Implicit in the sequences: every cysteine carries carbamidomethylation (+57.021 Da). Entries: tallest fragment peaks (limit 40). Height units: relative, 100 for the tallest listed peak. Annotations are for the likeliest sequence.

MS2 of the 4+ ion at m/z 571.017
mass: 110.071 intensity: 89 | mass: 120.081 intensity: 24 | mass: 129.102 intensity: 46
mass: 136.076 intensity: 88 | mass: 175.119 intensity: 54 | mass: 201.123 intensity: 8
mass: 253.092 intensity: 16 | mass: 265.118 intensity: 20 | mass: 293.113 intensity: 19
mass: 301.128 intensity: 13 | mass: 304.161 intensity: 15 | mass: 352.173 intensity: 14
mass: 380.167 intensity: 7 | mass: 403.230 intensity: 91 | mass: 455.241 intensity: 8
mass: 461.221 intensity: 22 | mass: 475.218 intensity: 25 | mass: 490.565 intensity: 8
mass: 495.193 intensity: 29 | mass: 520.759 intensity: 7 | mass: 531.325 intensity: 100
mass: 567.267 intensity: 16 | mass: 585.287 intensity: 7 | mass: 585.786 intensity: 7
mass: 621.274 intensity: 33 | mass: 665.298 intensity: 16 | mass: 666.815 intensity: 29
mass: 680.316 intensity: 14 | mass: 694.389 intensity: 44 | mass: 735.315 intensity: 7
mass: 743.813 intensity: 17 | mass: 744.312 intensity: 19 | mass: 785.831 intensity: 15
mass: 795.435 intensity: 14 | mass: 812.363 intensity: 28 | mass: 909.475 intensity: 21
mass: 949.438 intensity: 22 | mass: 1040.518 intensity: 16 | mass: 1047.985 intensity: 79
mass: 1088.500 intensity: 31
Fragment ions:
110.071 immonium H
120.081 immonium F
136.076 immonium Y
175.119 y1
253.092 int. HD
265.118 int. TY
293.113 int. YE
301.128 int. HY
304.161 y2
352.173 a4
380.167 b4
403.230 y3
455.241 y7^2+
475.218 b9^2+
490.565 y11^3+
495.193 b5
520.759 y8^2+
531.325 y4
585.287 y9^2+
585.786 y9^2+ 13C
621.274 b11^2+
665.298 b7
666.815 y10^2+
680.316 y16^3+
694.389 y5
743.813 b13^2+
744.312 b13^2+ 13C
785.831 b14-17^2+
795.435 y6
812.363 b8
909.475 y7
949.438 b9
1040.518 y8
Assignment: AGNHDIGFHYEMNTYKVER
P(correct): 99%
PTMs: none | Elemental formula: C100H145N29O31S | Intensity explained: 82% | Protein: Metallophosphoesterase 1 (MPPE1, Q53F39) | Protein positions: 155-173 | Species: Homo sapiens | Precursor neutral mass: 2280.039 Da

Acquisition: Source species: Homo sapiens. MS/MS fragmentation: HCD.